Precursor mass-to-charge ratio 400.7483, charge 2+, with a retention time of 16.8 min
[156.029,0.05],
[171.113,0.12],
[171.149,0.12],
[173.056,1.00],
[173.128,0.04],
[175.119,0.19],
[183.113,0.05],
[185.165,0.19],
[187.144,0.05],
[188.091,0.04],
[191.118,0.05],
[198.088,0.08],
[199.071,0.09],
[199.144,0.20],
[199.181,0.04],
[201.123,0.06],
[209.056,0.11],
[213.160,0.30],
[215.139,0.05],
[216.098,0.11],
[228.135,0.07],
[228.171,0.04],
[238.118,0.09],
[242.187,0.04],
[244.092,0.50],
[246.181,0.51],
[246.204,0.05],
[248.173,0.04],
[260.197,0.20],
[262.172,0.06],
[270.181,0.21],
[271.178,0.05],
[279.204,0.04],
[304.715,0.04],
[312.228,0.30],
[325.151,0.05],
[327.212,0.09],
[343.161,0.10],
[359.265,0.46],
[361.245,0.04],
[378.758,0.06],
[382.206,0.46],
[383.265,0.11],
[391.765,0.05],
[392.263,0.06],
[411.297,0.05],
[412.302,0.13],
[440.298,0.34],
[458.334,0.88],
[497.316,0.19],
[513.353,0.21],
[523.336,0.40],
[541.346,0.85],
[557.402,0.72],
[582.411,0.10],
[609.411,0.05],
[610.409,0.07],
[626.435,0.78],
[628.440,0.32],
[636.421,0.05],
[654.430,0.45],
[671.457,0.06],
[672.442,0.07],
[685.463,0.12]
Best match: DGAVVLVK, firm, 99%
Chemical formula: C36H65N9O11; Theoretical neutral mass: 799.4804 Da; Mass error: +2.1 ppm; Share of listed intensity explained: 45%; Backbone bonds with an ion: 6 of 7; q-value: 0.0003; Measured neutral mass: 799.482 Da; Residues the ladder does not order: V7-K8
Annotation: 173.06: b2+ | 216.10: a3+ | 228.14: int(GAV) | 228.17: y2-H2O+ | 244.09: b3+ | 246.18: y2+ | 270.18: int(AVV) | 279.20: y5++ | 312.23: int(VVL) | 325.15: b4-H2O+ | 343.16: b4+ | 359.27: y3+ | 383.27: int(AVVL) | 411.30: int(VVLV) | 458.33: y4+ | 557.40: y5+ | 628.44: y6+ | 685.46: y7+

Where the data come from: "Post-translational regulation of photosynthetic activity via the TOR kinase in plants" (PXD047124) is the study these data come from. In terms of species, the sample is from Nicotiana benthamiana. Proteins were proteolysed with trypsin. Acquisition: HCD on Q Exactive.